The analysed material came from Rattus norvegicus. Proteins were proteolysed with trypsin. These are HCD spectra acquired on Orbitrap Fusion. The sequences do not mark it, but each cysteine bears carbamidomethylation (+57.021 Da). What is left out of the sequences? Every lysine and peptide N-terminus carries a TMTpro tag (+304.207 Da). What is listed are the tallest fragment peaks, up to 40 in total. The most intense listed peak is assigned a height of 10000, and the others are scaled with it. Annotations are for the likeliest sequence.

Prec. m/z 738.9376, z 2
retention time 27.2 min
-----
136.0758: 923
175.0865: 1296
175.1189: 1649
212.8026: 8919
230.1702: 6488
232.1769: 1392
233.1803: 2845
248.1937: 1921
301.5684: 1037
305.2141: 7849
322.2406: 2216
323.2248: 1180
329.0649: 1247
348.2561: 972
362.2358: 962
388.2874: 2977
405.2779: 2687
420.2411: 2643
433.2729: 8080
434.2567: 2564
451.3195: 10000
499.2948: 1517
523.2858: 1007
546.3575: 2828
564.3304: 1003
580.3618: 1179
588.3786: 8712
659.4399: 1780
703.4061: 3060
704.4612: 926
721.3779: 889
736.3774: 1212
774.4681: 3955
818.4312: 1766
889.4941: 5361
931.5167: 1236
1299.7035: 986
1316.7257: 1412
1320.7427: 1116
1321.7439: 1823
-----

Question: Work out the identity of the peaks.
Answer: 451.3195 is y1 | 588.3786 is y2 | 433.2729 is b1 | 305.2141 is whole tag | 889.4941 is b5 | 774.4681 is b4 | 703.4061 is y3 | 546.3575 is b2 | 405.2779 is a1 | 659.4399 is b3 | 818.4312 is y4 | 931.5167 is y5

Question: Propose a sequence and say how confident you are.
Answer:
1. QLLDDHK (high)

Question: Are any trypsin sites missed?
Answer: There are none.